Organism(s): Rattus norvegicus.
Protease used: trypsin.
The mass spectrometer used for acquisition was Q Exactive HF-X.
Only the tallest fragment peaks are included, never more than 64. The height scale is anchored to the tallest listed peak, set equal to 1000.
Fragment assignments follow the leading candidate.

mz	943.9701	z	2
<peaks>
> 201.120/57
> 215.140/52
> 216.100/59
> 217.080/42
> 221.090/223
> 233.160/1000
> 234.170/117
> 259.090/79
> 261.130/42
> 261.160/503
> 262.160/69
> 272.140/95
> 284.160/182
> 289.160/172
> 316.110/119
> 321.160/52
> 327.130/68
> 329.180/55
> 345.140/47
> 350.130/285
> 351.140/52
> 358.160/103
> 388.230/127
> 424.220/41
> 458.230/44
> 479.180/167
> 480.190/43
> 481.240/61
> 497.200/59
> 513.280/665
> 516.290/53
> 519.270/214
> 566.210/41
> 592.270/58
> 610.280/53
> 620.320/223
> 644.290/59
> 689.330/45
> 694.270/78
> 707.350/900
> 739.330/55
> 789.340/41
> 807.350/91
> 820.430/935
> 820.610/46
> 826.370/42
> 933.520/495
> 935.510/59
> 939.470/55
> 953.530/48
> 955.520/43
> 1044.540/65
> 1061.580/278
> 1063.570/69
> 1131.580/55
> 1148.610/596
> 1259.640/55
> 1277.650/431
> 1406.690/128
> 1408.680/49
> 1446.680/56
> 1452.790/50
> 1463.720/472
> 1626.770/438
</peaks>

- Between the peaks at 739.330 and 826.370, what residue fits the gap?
  It works out to 87.040, which fits serine (S) (residue mass 87.032).

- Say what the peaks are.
  y2+ +NR (289.160), y3+ +V (388.230), y4+ +M (519.270), y5+ +T (620.320), y6+ +S (707.350), y7+ +I (820.430), y8+ +I (933.520), y9+ +Q (1061.580), y10+ +S (1148.610), y11+ +E (1277.650), y12+ +E (1406.690), y13+ +G (1463.720), y14+ +Y (1626.770), b2+ +FI (261.160), b3+ +Y (424.220), b4+ +G (481.240), b5+ +E (610.280), b6+ +E (739.330), b7+ +S (826.370), y2-NH3+ (272.140), y6-H2O+ (689.330), y9-NH3+ (1044.540), y10-NH3+ (1131.580), y11-H2O+ (1259.640), y13-NH3+ (1446.680), b5-H2O+ (592.270), internal SQ (216.100), internal ES (217.080), internal YG (221.090), internal EE (259.090), internal ESQ-H2O (327.130), internal SQI (329.180), internal ESQ (345.140), internal YGEE (479.180)

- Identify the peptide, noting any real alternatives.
  FIYGEESQIISTMVNR
Certainty: 99%
Close rivals: none in contention

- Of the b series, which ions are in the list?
  b2, b3, b4, b5, b6 and b7.

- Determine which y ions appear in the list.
  y2, y3, y4, y5, y6, y7, y8, y9, y10, y11, y12, y13 and y14.